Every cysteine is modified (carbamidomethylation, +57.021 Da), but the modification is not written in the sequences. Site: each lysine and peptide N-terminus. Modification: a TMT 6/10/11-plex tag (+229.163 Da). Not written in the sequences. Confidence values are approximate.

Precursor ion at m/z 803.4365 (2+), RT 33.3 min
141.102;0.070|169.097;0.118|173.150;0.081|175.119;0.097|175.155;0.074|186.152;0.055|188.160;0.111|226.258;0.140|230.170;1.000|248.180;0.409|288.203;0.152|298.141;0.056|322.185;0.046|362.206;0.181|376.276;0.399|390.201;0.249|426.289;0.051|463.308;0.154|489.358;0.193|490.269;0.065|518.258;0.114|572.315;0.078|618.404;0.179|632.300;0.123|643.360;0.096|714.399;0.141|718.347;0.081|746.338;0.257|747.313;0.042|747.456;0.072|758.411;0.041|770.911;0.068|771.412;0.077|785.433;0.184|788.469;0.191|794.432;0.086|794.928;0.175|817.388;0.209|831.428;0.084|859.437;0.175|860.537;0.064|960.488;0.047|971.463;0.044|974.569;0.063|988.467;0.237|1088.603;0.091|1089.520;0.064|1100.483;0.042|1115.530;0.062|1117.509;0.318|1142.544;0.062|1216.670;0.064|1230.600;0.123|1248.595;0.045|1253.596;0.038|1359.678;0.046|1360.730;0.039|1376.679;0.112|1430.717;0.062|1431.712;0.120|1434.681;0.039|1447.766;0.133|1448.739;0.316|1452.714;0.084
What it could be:
- CQNNLEEIK (0.99)
Formula: C62[13C]8H118N16[15N]2O22S | Error: -0.8 ppm | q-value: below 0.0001 | Species: Homo sapiens | Measured neutral mass: 1604.858 Da | Residues the ladder does not order: none
Peaks accounted for:
cleaved tag 230.17
y1 376.28
b7 1117.51
b4 746.34
b1 390.20
b6 988.47
y2 489.36
a1 362.21
y3 618.40
b5 859.44
p-NH3²⁺ 794.93
b3 632.30
b8 1230.60
b2 518.26
y7 1088.60
p-H2O²⁺ 794.43
a5 831.43
a4 718.35
y4 747.46
a2 490.27
y8 1216.67
a7 1089.52
y5 860.54
y6 974.57
b7-NH3 1100.48

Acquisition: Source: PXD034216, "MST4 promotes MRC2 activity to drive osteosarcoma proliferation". Sample source (organism): Homo sapiens. Recorded for this sample: strain: SaOS-2; material: osteosarcoma cells; tmt mix: MST4 overexpression and empty vector control, three replicates each. Proteolysis was carried out with trypsin. MS instrument: Orbitrap Fusion | fragmentation: HCD.